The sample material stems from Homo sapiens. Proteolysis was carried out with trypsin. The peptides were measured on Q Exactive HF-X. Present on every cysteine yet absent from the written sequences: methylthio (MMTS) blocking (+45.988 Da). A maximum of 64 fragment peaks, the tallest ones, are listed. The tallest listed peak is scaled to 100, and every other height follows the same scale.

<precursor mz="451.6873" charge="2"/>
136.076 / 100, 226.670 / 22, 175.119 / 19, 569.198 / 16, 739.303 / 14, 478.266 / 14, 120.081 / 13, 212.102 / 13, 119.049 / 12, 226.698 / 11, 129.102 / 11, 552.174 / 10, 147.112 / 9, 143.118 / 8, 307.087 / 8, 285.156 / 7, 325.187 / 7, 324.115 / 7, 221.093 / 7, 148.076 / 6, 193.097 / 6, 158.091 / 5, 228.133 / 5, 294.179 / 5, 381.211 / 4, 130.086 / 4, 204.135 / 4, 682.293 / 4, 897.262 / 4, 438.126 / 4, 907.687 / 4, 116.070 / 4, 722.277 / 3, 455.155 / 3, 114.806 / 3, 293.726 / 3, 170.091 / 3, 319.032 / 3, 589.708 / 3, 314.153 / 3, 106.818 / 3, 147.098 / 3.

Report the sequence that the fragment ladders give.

With a charge of 2+, the precursor at m/z 451.6873 amounts to 901.360 Da as a neutral molecule.

y ions in order from the C-terminus, measured from water plus a proton (19.018):
y1 175.119: +156.101 = R
y2 324.115: +148.996 = C(+45.99)
y3 455.155: +131.040 = M
y4 569.198: +114.043 = N
y6 739.303: +170.105 = maybe A + V, or G + L/I; order not shown
Taking the last y ion from MH+ leaves 163.06 = Y

The steps fix Y<170.105>NMCR, where a mass stands for residues that they leave open.

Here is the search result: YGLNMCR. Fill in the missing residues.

GL accounts for the 170.105 gap (calc. 170.106).
Total: 901.361 Da calculated, 901.360 Da from the precursor.

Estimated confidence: 0.99
Ion assignments: 136.076 [imm(Y)]; 175.119 [y1+]; 569.198 [y4+]; 739.303 [y6+]; 552.174 [y4-NH3+]; 307.087 [y2-NH3+]; 285.156 [int. GLN]; 324.115 [y2+]; 221.093 [b2+]; 193.097 [a2+]; 158.091 [y1-NH3+]; 228.133 [int. LN]; 438.126 [y3-NH3+]; 722.277 [y6-NH3+]; 455.155 [y3+]